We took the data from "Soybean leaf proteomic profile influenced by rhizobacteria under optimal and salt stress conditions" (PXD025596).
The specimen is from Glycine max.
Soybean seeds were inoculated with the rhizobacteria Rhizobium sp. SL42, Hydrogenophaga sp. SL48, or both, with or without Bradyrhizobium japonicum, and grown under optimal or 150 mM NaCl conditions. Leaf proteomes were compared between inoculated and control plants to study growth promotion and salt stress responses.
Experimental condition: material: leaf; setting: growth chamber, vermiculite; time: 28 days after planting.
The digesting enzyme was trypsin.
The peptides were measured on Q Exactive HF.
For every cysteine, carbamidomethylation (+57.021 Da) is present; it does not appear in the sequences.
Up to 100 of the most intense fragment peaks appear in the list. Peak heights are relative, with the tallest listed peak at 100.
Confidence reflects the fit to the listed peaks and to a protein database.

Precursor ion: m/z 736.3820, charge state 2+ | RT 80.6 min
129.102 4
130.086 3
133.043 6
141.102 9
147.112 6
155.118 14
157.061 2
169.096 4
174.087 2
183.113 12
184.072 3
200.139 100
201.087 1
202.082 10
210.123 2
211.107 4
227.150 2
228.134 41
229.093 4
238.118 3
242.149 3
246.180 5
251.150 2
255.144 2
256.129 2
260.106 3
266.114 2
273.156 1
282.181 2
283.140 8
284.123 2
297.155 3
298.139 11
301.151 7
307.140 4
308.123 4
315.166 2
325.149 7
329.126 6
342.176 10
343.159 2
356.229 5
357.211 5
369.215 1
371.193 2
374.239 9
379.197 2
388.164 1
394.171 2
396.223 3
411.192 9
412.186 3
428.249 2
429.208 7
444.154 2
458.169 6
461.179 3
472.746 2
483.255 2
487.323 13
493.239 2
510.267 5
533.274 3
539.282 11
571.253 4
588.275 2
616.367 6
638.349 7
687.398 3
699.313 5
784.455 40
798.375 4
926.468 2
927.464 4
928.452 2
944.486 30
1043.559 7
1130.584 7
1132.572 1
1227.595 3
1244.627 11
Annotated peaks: 147.112 -> y1, 246.180 -> y2, 374.239 -> y3, 487.323 -> y4, 616.367 -> y5, 687.398 -> y6, 784.455 -> y7, 944.486 -> y8, 472.746 -> y8++, 1043.559 -> y9, 1130.584 -> y10, 1244.627 -> y11, 228.134 -> b2, 342.176 -> b3, 429.208 -> b4, 129.102 -> y1-H2O, 130.086 -> y1-NH3, 356.229 -> y3-H2O, 357.211 -> y3-NH3, 926.468 -> y8-H2O, 927.464 -> y8-NH3, 1227.595 -> y11-NH3, 210.123 -> b2-H2O, 211.107 -> b2-NH3, 325.149 -> b3-NH3, 412.186 -> b4-NH3, 510.267 -> b5-H2O, 200.139 -> a2, 141.102 -> internal-PA-CO, 169.096 -> internal-PA, 174.087 -> internal-NS-CO, 184.072 -> internal-NS-H2O, 201.087 -> internal-AE, 202.082 -> internal-NS, 242.149 -> internal-LQ, 260.106 -> internal-VC, 283.140 -> internal-NSV-H2O, 297.155 -> internal-INS-H2O, 298.139 -> internal-PAE, 301.151 -> internal-NSV, 315.166 -> internal-INS, 329.126 -> internal-CPA, 371.193 -> internal-ELQ, 458.169 -> internal-CPAE, 461.179 -> internal-NSVC, 539.282 -> internal-PAELQ, 638.349 -> internal-PAELQV, 133.043 -> C(cam) immonium
Peptide: NINSVCPAELQVK
Estimated probability: 99%
Monoisotopic mass: 1470.7501 Da
Precursor mass error: -0.4 ppm
Explained intensity: 81%
Bond coverage: 11 of 12
Order not shown by the fragments: N1-I2